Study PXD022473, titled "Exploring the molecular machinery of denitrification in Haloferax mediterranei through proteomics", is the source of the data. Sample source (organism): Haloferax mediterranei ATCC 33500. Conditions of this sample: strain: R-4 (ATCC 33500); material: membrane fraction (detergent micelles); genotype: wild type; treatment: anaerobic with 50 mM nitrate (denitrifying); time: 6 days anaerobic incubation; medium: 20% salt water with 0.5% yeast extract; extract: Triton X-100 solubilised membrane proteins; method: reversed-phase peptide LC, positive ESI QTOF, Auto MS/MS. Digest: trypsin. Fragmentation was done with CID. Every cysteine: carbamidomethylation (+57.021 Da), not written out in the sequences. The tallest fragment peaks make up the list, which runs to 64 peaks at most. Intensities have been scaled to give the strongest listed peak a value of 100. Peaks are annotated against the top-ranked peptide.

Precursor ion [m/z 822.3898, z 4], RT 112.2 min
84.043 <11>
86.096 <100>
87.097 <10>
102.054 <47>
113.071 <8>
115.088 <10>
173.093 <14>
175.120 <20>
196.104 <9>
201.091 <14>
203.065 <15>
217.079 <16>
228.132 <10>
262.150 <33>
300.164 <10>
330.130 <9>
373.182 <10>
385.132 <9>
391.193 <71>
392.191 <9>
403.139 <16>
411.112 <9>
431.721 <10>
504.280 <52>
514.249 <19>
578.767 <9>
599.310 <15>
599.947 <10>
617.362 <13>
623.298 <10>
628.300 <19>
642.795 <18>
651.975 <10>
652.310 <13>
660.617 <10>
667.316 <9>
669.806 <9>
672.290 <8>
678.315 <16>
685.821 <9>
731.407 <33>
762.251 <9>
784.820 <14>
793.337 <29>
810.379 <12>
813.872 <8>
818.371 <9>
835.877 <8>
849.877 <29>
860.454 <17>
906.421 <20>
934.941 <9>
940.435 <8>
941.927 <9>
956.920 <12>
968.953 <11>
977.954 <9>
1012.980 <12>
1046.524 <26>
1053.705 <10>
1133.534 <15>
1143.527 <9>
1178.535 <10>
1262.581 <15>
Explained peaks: y1 175.120, y2 262.150, y3 391.193, y3(2+) 196.104, y4 504.280, y5 617.362, y6 731.407, y7 860.454, y9 1046.524, y10 1133.534, y11 1262.581, y12(2+) 667.316, b2 201.091, b3 330.130, b5 599.310, b5(2+) 300.164, b9(2+) 514.249, b10(2+) 578.767, b11(2+) 642.795, b12(2+) 678.315, b14(2+) 793.337, b15(2+) 849.877, b16(2+) 906.421, b17(2+) 941.927, b19(2+) 1012.980, b22(2+) 1178.535, y3-H2O 373.182, b12-NH3(2+) 669.806, b14-NH3(2+) 784.820, b18-NH3(2+) 968.953, a2 173.093, int. SD 203.065, int. NI 228.132, immonium L/I 86.096, immonium E 102.054
ID: AEEIRQDGQEQADDIIAAAESDAENILESR
P(correct): 0.99
Modifications: none | Formula: C133H216N40O57 | Theoretical neutral mass: 3285.5233 Da | Precursor error: +2.1 ppm | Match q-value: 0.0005 | Neutral mass: 3285.530 Da | Residues the ladder does not order: A1-E2, I4-R5, Q6-Q9